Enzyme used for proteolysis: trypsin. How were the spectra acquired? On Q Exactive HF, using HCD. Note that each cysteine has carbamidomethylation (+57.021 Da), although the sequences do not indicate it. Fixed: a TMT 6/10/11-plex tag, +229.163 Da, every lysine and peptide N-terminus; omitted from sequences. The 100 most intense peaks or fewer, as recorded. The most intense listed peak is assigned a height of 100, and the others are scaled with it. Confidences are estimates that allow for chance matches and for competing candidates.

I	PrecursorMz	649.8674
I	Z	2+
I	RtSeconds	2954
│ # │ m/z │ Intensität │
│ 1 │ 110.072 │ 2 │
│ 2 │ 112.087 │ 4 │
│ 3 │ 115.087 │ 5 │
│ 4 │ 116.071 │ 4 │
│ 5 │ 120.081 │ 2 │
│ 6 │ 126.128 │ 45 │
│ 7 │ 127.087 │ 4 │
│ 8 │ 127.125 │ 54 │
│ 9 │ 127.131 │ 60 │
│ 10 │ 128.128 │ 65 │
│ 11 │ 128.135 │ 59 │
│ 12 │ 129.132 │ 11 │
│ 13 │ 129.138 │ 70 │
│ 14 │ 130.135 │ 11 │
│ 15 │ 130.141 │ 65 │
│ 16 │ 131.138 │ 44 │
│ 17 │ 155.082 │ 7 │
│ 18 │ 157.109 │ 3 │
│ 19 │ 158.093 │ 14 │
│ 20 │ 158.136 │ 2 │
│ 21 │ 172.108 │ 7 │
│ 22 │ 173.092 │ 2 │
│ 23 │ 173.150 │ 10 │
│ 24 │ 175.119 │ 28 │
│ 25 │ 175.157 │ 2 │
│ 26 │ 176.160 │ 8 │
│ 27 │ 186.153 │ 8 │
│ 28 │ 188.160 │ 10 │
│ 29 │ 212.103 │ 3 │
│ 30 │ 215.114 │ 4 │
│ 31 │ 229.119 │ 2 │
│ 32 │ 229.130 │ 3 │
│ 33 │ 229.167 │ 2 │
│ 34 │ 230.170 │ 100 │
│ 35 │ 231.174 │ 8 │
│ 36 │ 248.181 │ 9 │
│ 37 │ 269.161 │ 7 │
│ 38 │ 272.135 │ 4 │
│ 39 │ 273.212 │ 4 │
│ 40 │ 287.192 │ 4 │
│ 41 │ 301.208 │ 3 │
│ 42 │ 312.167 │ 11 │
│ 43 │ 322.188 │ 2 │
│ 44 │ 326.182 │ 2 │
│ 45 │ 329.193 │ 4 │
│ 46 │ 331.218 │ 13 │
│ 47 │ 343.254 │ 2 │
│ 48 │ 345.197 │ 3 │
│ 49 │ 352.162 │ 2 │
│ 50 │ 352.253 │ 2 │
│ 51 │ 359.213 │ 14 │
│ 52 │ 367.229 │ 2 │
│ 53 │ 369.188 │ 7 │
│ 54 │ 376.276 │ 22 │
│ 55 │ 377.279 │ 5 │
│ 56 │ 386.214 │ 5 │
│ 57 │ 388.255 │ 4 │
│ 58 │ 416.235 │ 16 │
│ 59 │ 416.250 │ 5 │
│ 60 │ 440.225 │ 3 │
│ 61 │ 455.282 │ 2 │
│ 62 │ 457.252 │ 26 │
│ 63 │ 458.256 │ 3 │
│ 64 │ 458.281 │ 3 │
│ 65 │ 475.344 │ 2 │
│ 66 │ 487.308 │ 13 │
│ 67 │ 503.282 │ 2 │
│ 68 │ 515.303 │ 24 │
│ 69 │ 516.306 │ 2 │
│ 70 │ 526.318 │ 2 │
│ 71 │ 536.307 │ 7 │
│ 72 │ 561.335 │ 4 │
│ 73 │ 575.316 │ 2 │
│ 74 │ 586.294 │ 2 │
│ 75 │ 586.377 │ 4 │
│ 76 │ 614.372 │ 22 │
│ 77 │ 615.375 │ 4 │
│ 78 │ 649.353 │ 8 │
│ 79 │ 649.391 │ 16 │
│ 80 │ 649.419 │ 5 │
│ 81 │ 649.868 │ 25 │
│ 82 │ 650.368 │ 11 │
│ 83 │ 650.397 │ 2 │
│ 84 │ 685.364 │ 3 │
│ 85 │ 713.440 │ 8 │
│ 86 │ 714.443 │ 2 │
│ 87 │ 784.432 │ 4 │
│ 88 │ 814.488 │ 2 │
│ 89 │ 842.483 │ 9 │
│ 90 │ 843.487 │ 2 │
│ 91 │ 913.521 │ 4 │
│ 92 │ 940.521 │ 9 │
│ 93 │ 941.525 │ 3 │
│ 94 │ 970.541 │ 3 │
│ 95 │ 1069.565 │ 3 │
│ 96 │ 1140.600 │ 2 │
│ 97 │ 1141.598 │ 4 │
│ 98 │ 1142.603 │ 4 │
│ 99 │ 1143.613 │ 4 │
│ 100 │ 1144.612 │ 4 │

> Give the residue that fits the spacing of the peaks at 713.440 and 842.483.
With a residue mass of 129.043, glutamate (E) matches the gap of 129.043.

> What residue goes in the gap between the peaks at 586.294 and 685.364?
Difference 99.070, in line with valine (V) (residue mass 99.068).

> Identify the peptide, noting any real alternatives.
EGVVVEAGPGR, probability 99%

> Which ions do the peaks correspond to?
ion	m/z
y1	175.119
y3	329.193
y4	386.214
y5	457.252
y5++	229.130
y6	586.294
y7	685.364
y8	784.432
y10	940.521
b1	359.213
b2	416.235
b3	515.303
b4	614.372
b5	713.440
b6	842.483
b7	913.521
b8	970.541
y1-H2O	157.109
y1-NH3	158.093
y2-NH3	215.114
y3-NH3	312.167
y4-NH3	369.188
y5-NH3	440.225
a1	331.218
a3	487.308
a4	586.377
a6	814.488
precursor++	649.868
GP-CO internal	127.087
GP internal	155.082
GPG internal	212.103
VE internal	229.119
Imm-R-NH3	112.087
whole tag	230.170
reporter	126.128
reporter	127.125
reporter	127.131
reporter	128.128
reporter	128.135
reporter	129.132
reporter	129.138
reporter	130.135
reporter	130.141
reporter	131.138
whole tag M+1	231.174
y5 M+1	458.256
b3 M+1	516.306
b4 M+1	615.375
precursor++ M+1	650.368
b5 M+1	714.443
b6 M+1	843.487
y10 M+1	941.525

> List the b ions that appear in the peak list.
b1, b2, b3, b4, b5, b6, b7 and b8.